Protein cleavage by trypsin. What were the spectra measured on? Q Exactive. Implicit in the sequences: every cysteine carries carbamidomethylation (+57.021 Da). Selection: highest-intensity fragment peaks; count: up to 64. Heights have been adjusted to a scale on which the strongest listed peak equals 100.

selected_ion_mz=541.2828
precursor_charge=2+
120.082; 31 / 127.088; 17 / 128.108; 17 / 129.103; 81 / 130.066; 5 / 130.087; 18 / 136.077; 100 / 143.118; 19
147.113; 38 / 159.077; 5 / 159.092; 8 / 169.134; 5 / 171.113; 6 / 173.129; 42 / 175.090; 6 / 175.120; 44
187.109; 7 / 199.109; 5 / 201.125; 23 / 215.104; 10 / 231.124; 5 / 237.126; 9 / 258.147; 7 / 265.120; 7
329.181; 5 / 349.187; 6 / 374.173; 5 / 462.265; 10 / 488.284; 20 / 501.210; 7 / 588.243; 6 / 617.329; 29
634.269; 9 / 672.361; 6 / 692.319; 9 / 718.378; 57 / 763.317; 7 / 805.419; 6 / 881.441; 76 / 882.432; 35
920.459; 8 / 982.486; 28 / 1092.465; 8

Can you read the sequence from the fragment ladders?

The uncharged mass of the precursor at m/z 541.2828 (2+) is 1080.551 Da.

With water plus a proton (19.018) as the starting point, the y ladder from the C-terminus reads:
y1 175.120: +156.102 = R
y? 488.284: +313.164 = a gap, not read here
y? 617.329: +129.045 = E
y? 718.378: +101.049 = T
y? 881.441: +163.063 = Y
y? 982.486: +101.045 = T
From the end of the y ladder to the whole peptide (MH+): 99.07 = V

So far the sequence reads VTYTE[313.164]R, with masses in place of the unread parts.

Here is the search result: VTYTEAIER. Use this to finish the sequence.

The gap of 313.164 is AIE, calculated 313.164.
Whole peptide: calculated 1080.545 Da, measured 1080.551.

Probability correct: 0.99
Matched peaks: Y immonium (136.077); y7 (881.441); y6 (718.378); y1 (175.120); a2 (173.129); y5 (617.329); y8 (982.486); b2 (201.125); y4 (488.284); internal TY-CO (237.126); internal TY (265.120)